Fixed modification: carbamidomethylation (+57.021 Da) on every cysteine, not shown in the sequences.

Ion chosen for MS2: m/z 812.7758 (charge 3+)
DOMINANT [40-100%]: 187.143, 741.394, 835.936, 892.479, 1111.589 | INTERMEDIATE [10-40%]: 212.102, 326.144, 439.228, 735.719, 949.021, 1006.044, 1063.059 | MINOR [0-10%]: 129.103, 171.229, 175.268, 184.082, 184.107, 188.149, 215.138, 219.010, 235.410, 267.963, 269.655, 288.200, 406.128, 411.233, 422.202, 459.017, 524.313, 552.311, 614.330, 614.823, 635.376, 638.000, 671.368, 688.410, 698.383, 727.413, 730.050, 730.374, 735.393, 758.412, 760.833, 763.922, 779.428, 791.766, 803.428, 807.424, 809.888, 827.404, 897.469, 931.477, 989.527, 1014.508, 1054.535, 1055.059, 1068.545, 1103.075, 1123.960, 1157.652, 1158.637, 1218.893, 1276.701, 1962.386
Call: TIPNNLIGCIIGRQGANINEIR
Chance of being right: 99%
Modified residues: only the fixed ones
Chemical formula: C103H178N34O32S
Cleavages seen: 11 of 21
Stretches of unproven order: T1-I2, G12-A16, N17-E20, I21-R22
Ions assigned: 288.20 [y2], 758.41 [y6], 614.33 [y11²⁺], 727.41 [y13²⁺], 807.42 [y14²⁺], 835.94 [y15²⁺], 892.48 [y16²⁺], 949.02 [y17²⁺], 1006.04 [y18²⁺], 1063.06 [y19²⁺], 1111.59 [y20²⁺], 741.39 [y20³⁺], 215.14 [b2], 1103.08 [y20-NH3²⁺], 187.14 [a2], 184.11 [int. PN-CO], 212.10 [int. PN], 326.14 [int. PNN], 439.23 [int. IPNN], 552.31 [int. PNNLI], 188.15 [a2+i]

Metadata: Source species: Homo sapiens. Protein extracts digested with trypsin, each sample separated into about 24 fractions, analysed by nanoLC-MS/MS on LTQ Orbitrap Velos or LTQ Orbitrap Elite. Fragmentation type: HCD.